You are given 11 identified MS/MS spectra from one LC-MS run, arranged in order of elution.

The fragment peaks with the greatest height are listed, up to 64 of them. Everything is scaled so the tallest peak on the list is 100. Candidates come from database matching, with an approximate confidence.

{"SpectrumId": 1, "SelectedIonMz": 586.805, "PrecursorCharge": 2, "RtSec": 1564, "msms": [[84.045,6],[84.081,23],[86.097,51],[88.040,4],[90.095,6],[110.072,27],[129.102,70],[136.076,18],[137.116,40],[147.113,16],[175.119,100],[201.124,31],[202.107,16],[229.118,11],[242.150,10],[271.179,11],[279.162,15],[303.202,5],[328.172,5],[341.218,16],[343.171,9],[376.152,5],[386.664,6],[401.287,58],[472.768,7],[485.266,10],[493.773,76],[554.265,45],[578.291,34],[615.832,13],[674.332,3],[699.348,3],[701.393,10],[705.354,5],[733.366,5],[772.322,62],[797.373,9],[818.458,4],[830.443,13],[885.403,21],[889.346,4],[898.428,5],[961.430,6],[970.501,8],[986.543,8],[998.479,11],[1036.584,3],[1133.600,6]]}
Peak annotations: 175.119 [y1 +R], 401.287 [y3 +II], 701.393 [y6 +NAD], 830.443 [y7 +E], 986.543 [y8 +R], 493.773 [y8 2+], 343.171 [b3 +ADR], 772.322 [b7], 386.664 [b7 2+], 885.403 [b8 +I], 998.479 [b9 +I], 271.179 [y2-NH3], 485.266 [y8-NH3 2+], 970.501 [a9], 578.291 [precursor-NH3 2+], 201.124 [int. DI-CO], 229.118 [int. DI], 84.045 [Imm-E-H2O], 86.097 [Imm-L/I], 88.040 [Imm-D]
Likeliest peptide: ADRENADIIR
Reliability: 99%
Molecular formula: C47H81N17O18
Calculated monoisotopic mass: 1171.5945 Da
Order taken from the database: A1-D2, N5-D7

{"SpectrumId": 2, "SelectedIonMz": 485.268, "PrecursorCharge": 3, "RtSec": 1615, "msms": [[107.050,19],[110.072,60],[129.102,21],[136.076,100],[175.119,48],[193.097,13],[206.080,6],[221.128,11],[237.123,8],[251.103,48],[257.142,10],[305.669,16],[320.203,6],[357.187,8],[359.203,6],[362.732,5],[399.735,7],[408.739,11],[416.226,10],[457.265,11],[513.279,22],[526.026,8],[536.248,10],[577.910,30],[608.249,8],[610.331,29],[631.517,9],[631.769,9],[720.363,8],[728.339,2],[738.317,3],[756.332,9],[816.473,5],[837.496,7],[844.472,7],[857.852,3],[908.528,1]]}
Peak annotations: 175.119 [y1 +R], 416.226 [y4 +PSG], 513.279 [y5 +P], 257.142 [y5 2+], 610.331 [y6 +P], 305.669 [y6 2+], 844.472 [b7], 357.187 [b6-H2O 2+], 816.473 [a7], 136.076 [Imm-Y]
Likeliest peptide: EGRKYPLPPPSGR
Reliability: 90%
Molecular formula: C65H104N20O18
Calculated monoisotopic mass: 1452.7837 Da
Order taken from the database: E1-L7, P10-G12

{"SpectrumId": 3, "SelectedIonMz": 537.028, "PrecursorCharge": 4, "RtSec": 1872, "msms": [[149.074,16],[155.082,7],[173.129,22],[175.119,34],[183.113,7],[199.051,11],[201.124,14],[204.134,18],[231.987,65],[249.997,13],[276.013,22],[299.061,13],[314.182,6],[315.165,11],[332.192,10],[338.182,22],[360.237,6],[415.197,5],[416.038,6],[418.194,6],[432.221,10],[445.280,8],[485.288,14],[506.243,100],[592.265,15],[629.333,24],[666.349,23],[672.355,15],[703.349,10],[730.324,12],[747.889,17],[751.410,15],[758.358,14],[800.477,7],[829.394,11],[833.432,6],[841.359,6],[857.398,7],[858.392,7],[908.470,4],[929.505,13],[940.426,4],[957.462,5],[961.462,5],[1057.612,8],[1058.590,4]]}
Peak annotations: 204.134 [y2 +GK], 332.192 [y3 +Q], 445.280 [y4 +L], 800.477 [y7 +VQQ], 929.505 [y8 +E], 1057.612 [y9 +K], 629.333 [y16 3+], 314.182 [y3-H2O], 315.165 [y3-NH3]
Likeliest peptide: MQASYRDHVKEVQQLQGK
Reliability: 90%
Molecular formula: C91H149N29O29S
Calculated monoisotopic mass: 2144.0797 Da
Order taken from the database: M1-Q2, A3-V9, V12-Q14, G17-K18

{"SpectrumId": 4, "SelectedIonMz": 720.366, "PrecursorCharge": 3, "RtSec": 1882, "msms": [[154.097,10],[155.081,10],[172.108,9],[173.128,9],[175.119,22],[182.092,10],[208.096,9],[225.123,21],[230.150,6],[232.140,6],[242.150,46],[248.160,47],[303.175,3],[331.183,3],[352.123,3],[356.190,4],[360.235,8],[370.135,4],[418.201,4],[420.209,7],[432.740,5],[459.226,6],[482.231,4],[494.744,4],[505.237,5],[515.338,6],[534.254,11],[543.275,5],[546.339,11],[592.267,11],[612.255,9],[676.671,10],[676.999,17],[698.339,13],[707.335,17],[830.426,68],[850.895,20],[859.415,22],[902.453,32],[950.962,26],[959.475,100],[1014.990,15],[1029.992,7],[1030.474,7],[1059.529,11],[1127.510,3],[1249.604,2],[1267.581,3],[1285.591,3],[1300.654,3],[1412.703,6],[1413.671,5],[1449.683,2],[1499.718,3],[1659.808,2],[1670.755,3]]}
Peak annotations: 248.160 [y2 +TK], 420.209 [y4 +GD], 534.254 [y5 +N], 859.415 [y8 +PEV], 830.426 [y15 2+], 902.453 [y17 2+ +GS], 959.475 [y18 2+ +N], 242.150 [b2 +LQ], 356.190 [b3 +N], 230.150 [y2-H2O], 950.962 [y18-NH3 2+], 1014.990 [y19-NH3 2+], 225.123 [b2-NH3], 482.231 [b5-H2O]
Likeliest peptide: LQNGSPLAERPHPEVNGDTK
Reliability: 90%
Molecular formula: C91H147N29O32
Calculated monoisotopic mass: 2158.0767 Da
Order taken from the database: L1-Q2, G4-S5, P6-H12, P13-V15, G17-D18, T19-K20

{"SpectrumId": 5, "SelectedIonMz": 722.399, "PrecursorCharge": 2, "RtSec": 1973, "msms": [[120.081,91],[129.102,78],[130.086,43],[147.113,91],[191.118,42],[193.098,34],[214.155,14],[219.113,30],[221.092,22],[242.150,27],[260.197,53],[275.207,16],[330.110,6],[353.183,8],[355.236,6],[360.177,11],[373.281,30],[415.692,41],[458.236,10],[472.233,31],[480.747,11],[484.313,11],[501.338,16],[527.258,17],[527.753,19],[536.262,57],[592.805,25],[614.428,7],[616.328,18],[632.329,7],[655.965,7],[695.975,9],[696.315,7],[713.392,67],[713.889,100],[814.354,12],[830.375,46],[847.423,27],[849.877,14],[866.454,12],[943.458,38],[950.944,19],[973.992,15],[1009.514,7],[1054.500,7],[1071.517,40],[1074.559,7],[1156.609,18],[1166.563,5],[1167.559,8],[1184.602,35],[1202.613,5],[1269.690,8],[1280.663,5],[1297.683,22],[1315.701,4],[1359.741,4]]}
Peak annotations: 147.113 [y1 +K], 260.197 [y2 +L], 373.281 [y3 +L], 501.338 [y4 +Q], 614.428 [y5 +I], 830.375 [b7], 415.692 [b7 2+], 943.458 [b8 +I], 472.233 [b8 2+], 1071.517 [b9 +Q], 536.262 [b9 2+], 1184.602 [b10 +L], 592.805 [b10 2+], 1297.683 [b11 +L], 129.102 [y1-H2O], 130.086 [y1-NH3], 484.313 [y4-NH3], 1054.500 [b9-NH3], 527.258 [b9-H2O 2+], 527.753 [b9-NH3 2+], 1280.663 [b11-NH3], 1156.609 [a10], 1269.690 [a11], 713.392 [precursor-H2O 2+], 713.889 [precursor-NH3 2+], 214.155 [int. QI-CO], 242.150 [int. QI], 355.236 [int. IQL]
Likeliest peptide: QRESSNQIQLLK
Reliability: 90%
Molecular formula: C60H106N20O21
Calculated monoisotopic mass: 1442.7841 Da
Order taken from the database: Q1-Q7

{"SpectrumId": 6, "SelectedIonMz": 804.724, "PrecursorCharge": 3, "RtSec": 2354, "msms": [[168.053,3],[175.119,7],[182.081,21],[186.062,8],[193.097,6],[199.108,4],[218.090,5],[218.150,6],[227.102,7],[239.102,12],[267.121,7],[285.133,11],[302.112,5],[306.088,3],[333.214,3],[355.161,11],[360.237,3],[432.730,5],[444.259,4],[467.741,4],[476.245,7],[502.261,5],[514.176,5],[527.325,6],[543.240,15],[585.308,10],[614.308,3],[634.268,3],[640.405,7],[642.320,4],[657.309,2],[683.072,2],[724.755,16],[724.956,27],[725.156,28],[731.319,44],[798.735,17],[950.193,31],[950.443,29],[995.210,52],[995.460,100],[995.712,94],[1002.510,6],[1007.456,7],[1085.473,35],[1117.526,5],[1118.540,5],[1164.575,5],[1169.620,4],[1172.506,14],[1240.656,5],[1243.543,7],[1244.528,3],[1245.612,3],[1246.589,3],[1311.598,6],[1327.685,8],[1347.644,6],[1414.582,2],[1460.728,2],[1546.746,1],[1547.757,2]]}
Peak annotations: 218.150 [y2 +AK], 634.268 [y6], 731.319 [y7 +P], 1085.473 [y10 +PEQ], 543.240 [y10 2+], 1172.506 [y11 +S], 1243.543 [y12 +A], 640.405 [b6], 1169.620 [b11], 585.308 [b11 2+], 1240.656 [b12 +A], 1327.685 [b13 +S], 199.108 [b4-NH3 2+], 355.161 [int. PEQ], 514.176 [int. PGDED]
Likeliest peptide: KEGVILTNENAASPEQPGDEDAK
Reliability: 90%
Molecular formula: C100H162N28O41
Calculated monoisotopic mass: 2411.1452 Da
Order taken from the database: K1-L6, T7-A11, P14-Q16, G18-D21, A22-K23

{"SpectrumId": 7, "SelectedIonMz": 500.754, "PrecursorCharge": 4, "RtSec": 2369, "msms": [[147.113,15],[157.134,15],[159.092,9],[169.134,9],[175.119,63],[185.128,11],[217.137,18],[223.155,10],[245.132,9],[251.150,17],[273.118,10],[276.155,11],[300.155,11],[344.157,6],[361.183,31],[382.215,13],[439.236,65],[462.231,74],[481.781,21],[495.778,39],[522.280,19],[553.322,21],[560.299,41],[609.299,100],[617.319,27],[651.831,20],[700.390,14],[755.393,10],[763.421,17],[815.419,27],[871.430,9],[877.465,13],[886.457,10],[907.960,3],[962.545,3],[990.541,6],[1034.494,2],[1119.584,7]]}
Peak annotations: 175.119 [y1 +R], 361.183 [y3 +AD], 462.231 [y4 +T], 609.299 [y5 +F], 522.280 [b4], 763.421 [b6 +LQ], 382.215 [b6 2+], 877.465 [b7 +N], 439.236 [b7 2+], 990.541 [b8 +L], 495.778 [b8 2+], 1119.584 [b9 +E], 560.299 [b9 2+], 617.319 [b10 2+ +N], 273.118 [y2-NH3], 344.157 [y3-NH3], 651.831 [b11-H2O 2+], 223.155 [int. HL-CO], 251.150 [int. HL]
Likeliest peptide: VREHLQNLENSAFTADR
Reliability: 99%
Molecular formula: C84H134N28O29
Calculated monoisotopic mass: 1998.9872 Da
Order taken from the database: V1-H4, L5-Q6, S11-A12, A15-D16

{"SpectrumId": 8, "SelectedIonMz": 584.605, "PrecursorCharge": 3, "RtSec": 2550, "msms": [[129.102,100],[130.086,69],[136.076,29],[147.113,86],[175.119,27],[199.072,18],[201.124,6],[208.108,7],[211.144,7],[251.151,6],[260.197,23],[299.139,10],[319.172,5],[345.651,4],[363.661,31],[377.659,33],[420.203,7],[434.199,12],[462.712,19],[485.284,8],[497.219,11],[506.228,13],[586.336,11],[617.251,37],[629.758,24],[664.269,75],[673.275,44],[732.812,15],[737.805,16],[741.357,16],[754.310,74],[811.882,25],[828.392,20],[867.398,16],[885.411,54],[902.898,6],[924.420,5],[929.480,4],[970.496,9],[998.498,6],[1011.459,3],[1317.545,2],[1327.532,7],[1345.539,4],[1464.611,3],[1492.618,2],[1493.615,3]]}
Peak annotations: 147.113 [y1 +K], 260.197 [y2 +I], 741.357 [y7], 828.392 [y8 +S], 885.411 [y9 +G], 998.498 [y10 +L], 811.882 [y15 2+], 617.251 [b5], 754.310 [b6 +H], 377.659 [b6 2+], 867.398 [b7 +L], 434.199 [b7 2+], 924.420 [b8 +G], 462.712 [b8 2+], 1011.459 [b9 +S], 506.228 [b9 2+], 629.758 [b12 2+ +SCG], 1345.539 [b13 +S], 673.275 [b13 2+], 1492.618 [b14 +F], 129.102 [y1-H2O], 130.086 [y1-NH3], 199.072 [b2-H2O], 497.219 [b9-H2O 2+], 1327.532 [b13-H2O], 664.269 [b13-H2O 2+], 737.805 [b14-H2O 2+], 1317.545 [a13], 1464.611 [a14], 251.151 [int. HL], 1493.615 [b14 iso1]
Likeliest peptide: [Acetyl]-SSEDRHLGSSCGSFIK
Reliability: 99%
Molecular formula: C72H114N22O27S
Calculated monoisotopic mass: 1750.7944 Da
Order taken from the database: S2-R5, S10-G12

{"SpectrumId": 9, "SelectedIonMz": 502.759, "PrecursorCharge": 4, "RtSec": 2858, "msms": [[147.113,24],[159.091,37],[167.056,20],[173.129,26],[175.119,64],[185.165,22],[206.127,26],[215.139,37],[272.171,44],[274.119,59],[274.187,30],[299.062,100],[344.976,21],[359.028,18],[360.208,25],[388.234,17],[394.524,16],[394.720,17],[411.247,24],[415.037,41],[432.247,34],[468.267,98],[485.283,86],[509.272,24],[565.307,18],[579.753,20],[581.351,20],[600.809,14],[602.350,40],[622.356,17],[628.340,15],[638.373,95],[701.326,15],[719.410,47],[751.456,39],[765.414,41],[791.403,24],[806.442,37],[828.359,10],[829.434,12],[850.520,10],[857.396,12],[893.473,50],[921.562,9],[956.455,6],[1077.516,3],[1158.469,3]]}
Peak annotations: 175.119 [y1 +R], 274.187 [y2 +V], 411.247 [y3 +H], 206.127 [y3 2+], 468.267 [y4 +G], 581.351 [y5 +L], 638.373 [y6 +G], 751.456 [y7 +L], 850.520 [y8 +V], 921.562 [y9 +A], 579.753 [b9 2+], 274.119 [a2], 159.091 [Imm-W]
Likeliest peptide: DWKNQDHYAVLGLGHVR
Reliability: 99%
Molecular formula: C90H134N28O25
Calculated monoisotopic mass: 2007.0075 Da
Order taken from the database: D1-Y8

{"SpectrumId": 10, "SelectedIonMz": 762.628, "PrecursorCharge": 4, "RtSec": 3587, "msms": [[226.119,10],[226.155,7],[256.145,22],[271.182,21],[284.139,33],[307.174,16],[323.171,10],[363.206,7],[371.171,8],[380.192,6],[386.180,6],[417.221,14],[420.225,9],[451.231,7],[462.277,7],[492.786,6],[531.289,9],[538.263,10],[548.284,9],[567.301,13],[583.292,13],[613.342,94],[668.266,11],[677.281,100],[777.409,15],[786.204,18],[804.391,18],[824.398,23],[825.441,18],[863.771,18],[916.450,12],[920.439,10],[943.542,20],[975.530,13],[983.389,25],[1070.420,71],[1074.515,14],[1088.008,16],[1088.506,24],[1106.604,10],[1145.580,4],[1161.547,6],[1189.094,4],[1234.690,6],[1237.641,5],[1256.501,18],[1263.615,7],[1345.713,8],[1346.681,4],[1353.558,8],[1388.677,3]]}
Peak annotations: 417.221 [y4], 613.342 [y6 +PV], 307.174 [y6 2+], 386.180 [b4], 920.439 [b9], 1145.580 [b11 +PK], 1088.008 [b20 2+], 1161.547 [b21 2+ +F], 1088.506 [b20 2+ iso1]
Likeliest peptide: GAWAVSHPNPKEIEAQDSQEFLPVAGNR
Reliability: 90%
Molecular formula: C134H203N39O43
Calculated monoisotopic mass: 3046.4897 Da
Order taken from the database: G1-A4, V5-N9, P10-K11, E12-E20, P23-V24, A25-R28
Likely interfering peptide: YQKYPFWPAVVK, 2+, precursor 763.41. Ions: 420.225 [b3], 583.292 [b4], 943.542 [y8], 1106.604 [y9]

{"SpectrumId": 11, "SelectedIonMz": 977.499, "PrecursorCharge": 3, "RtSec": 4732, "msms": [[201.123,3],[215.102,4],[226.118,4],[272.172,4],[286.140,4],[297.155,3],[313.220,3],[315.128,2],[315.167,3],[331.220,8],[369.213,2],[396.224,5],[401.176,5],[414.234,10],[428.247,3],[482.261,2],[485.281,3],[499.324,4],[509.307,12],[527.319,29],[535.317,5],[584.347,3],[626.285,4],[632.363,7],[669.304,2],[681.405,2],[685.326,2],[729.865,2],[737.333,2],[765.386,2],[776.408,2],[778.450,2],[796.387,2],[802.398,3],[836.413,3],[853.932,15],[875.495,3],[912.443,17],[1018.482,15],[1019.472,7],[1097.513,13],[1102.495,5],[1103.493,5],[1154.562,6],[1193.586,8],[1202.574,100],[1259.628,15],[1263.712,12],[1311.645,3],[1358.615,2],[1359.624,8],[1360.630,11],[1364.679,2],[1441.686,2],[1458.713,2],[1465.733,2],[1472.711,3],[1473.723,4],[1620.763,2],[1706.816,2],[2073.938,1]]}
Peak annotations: 331.220 [y2 +RR], 729.865 [y12 2+], 765.386 [y13 2+ +A], 912.443 [y15 2+ +YM], 1018.482 [y17 2+ +PD], 1097.513 [y19 2+ +GT], 1202.574 [y21 2+ +PI], 215.102 [b2 +VD], 286.140 [b3 +A], 414.234 [b4 +K], 527.319 [b5 +L], 1193.586 [y21-H2O 2+], 396.224 [b4-H2O], 509.307 [b5-H2O], 499.324 [a5], 1465.733 [precursor 2+], 201.123 [int. TV], 315.167 [int. DAK], 369.213 [int. PIGT], 401.176 [int. EDR], 428.247 [int. DAKL]
Likeliest peptide: VDAKLPIGTPDYMAPEVLTVMNEDRR
Reliability: 90%
Molecular formula: C127H208N34O41S2
Calculated monoisotopic mass: 2929.4678 Da
Order taken from the database: V1-D2, P6-I7, G8-T9, P10-D11, Y12-M13, P15-D24

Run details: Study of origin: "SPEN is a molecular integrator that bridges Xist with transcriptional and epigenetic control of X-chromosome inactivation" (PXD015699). The sample comes from Mus musculus. The sample: material: nuclear extract; extract: GFP-trap immunoprecipitate. The proteins had been digested by trypsin. The peptide ions were fragmented by HCD; the mass spectrometer was Q Exactive HF-X.